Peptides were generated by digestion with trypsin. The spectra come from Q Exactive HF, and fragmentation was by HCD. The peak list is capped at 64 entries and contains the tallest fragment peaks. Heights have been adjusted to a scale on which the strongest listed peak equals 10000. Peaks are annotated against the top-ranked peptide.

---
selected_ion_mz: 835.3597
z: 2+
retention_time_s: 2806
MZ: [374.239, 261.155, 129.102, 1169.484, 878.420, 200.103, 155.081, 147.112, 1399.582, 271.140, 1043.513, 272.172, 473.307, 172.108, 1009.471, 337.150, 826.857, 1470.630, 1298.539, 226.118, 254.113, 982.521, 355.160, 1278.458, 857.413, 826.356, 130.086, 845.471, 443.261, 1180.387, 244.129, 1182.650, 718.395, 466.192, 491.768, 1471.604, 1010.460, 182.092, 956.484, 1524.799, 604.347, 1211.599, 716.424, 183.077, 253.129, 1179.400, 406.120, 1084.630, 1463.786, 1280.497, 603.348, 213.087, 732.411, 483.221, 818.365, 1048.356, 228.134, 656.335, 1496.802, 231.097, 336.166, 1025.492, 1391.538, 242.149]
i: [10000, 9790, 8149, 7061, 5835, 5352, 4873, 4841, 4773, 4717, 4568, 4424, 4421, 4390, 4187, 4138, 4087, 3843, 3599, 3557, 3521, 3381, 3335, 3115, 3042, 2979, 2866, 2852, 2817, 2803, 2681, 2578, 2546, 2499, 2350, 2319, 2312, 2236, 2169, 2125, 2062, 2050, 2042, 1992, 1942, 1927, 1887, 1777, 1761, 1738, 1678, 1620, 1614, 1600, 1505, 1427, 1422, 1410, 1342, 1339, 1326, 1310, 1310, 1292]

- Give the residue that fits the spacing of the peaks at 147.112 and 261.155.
  The observed gap, 114.043, agrees with the residue mass of asparagine (N), 114.043.

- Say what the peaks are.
  y1-H2O at 129.10, y1-NH3 at 130.09, y1 at 147.11, a2 at 172.11, b2-H2O at 182.09, b2-NH3 at 183.08, b2 at 200.10, internal TE-H2O at 213.09, internal LN at 228.13, internal TE at 231.10, y2-NH3 at 244.13, b3-H2O at 253.13, b3-NH3 at 254.11, y2 at 261.16, b3 at 271.14, b4-NH3 at 355.16, y3 at 374.24, internal MC(+57.02)N at 406.12, y4 at 473.31, b5-H2O at 483.22, y5 at 604.35, y6 at 718.40, precursor-H2O^2+ at 826.36, precursor-H2O^2+ isotope at 826.86, y7 at 878.42, y8 at 1009.47, b9-H2O at 1048.36, y9 at 1169.48, b10-H2O at 1179.40, b10-NH3 at 1180.39, y10 at 1298.54, y11 at 1399.58, y12 at 1470.63

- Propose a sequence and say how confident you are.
  QAATEC(+57.02)MC(+57.02)NMVLNK, 99%

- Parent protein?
  Protein unc-45 homolog B (Unc45b, Q8CGY6), residues 779 to 792.

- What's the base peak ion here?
  Peak at m/z 374.239, assigned y3: the last 3 residues (LNK), charge 1+.

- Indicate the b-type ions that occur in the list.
  b2 and b3.